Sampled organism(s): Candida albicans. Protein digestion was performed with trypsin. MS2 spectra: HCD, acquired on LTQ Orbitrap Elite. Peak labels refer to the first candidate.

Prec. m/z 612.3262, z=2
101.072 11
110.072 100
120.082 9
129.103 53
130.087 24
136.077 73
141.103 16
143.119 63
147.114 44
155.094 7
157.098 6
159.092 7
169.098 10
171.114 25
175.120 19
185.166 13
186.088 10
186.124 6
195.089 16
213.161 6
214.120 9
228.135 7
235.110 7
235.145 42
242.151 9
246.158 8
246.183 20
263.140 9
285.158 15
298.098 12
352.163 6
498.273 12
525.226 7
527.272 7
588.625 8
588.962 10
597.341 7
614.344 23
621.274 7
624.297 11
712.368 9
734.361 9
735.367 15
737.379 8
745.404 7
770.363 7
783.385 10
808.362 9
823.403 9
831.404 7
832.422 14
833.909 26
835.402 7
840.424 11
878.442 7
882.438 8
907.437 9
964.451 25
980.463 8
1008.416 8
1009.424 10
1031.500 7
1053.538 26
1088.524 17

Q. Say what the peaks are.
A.
147.114: y1 +K
246.183: y2 +V
498.273: y4 +HD
597.341: y5 +V
712.368: y6 +D
840.424: y7 +Q
1053.538: y10 +GGV
527.272: y10++
171.114: b2 +AV
228.135: b3 +G
285.158: b4 +G
129.103: y1-H2O
130.087: y1-NH3
823.403: y7-NH3
143.119: a2
214.120: int(VGG)
352.163: int(DVH)
101.072: immonium Q
110.072: immonium H

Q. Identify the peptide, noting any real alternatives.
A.
1. AVGGVQDVHDVK 0.99

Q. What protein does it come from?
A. Lon protease homolog, mitochondrial (PIM1, Q5A6N1), residues 573 to 584.

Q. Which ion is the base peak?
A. The ion at m/z 110.072 is immonium H, corresponding to the immonium ion of histidine.